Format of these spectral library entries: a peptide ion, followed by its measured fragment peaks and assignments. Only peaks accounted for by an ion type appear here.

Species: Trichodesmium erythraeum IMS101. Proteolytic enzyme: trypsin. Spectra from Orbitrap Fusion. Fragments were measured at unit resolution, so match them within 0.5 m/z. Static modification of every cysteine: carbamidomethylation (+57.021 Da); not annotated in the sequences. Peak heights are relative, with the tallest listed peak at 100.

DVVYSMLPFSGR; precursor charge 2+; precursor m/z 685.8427
136.07	26	Y immonium
175.10	12	y_1
187.10	43	a_2
215.10	80	b_2
314.14	29	b_3
546.24	25	b_5-H2O or y_5-NH3
563.27	100	y_5
564.24	28	b_5
676.36	30	y_6
807.36	37	y_7
808.40	16	b_7
894.41	80	y_8
895.43	40	y_8 isotope
1057.50	65	y_9
1058.48	42	y_9 isotope
1156.48	15	y_10
Confidence in the match: 99%

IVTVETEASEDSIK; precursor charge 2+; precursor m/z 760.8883
185.14	61	a_2
213.11	58	b_2
296.22	77	b_3-H2O
314.09	55	b_3
347.23	29	y_3
462.23	41	y_4
678.33	70	y_6
749.37	40	y_7
878.37	31	y_8
979.49	61	y_9
1108.47	100	y_10
1109.54	33	y_10 isotope
1308.59	49	y_12
Confidence in the match: 99%

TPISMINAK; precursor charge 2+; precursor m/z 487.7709
129.15	20	y_1-H2O
147.14	25	y_1
171.10	31	a_2
199.12	44	b_2
218.15	10	y_2
294.12	20	b_3-H2O
315.18	13	y_3-NH3
332.17	51	y_3
445.29	21	y_4
576.36	22	y_5
663.34	100	y_6
664.31	39	y_6 isotope
776.38	57	y_7
777.42	18	y_7 isotope
Confidence in the match: 99%

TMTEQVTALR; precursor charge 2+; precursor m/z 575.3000
157.11	44	y_1-H2O
175.10	19	y_1
205.15	42	a_2
233.14	22	b_2
288.10	7	y_2
316.10	5	b_3-H2O
334.16	6	b_3
359.20	13	y_3
460.27	33	y_4
461.32	6	y_4 isotope
559.34	39	y_5
560.35	10	y_5 isotope
670.44	9	y_6-NH3
687.39	44	y_6
688.41	12	y_6 isotope
798.46	7	y_7-H2O
816.46	34	y_7
817.47	14	y_7 isotope
917.48	100	y_8
918.45	36	y_8 isotope
Confidence in the match: 99%